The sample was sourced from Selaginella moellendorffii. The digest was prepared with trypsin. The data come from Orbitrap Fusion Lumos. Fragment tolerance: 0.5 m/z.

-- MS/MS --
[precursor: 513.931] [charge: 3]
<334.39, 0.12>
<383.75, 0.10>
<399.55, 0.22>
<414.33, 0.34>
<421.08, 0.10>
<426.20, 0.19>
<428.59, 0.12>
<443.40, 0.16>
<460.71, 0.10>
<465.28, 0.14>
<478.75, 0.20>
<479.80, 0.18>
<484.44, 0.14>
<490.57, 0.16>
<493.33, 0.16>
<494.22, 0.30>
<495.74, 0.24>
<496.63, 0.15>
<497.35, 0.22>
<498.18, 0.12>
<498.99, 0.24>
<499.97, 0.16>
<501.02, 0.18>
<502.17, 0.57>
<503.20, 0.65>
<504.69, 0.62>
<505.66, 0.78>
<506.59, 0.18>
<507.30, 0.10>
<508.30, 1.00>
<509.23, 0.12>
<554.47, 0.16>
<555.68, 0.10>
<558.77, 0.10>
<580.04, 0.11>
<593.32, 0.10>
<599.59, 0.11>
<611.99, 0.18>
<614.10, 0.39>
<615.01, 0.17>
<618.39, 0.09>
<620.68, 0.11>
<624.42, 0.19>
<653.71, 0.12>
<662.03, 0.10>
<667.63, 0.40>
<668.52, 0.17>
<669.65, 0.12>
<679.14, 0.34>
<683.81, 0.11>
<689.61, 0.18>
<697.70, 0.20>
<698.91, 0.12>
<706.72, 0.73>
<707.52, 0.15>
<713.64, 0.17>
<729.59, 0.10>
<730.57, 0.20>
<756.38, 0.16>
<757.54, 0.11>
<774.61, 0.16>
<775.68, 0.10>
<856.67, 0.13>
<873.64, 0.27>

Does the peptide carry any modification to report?
Nope.

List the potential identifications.
* KGDEQESVLQAAHK (near certain, 99%)

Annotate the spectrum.
554.47 y5; 667.63 y6; 414.33 y11+++; 706.72 y13++; 774.61 b7; 873.64 b8; 494.22 b9++; 697.70 b13++ or y13-H2O++; 508.30 p-H2O+++; 668.52 y6 isotope; 775.68 b7 isotope

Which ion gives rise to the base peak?
You are looking at p-H2O+++ at m/z 508.30, which corresponds to the whole peptide after loss of water.

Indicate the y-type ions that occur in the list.
y5, y6, y11 and y13.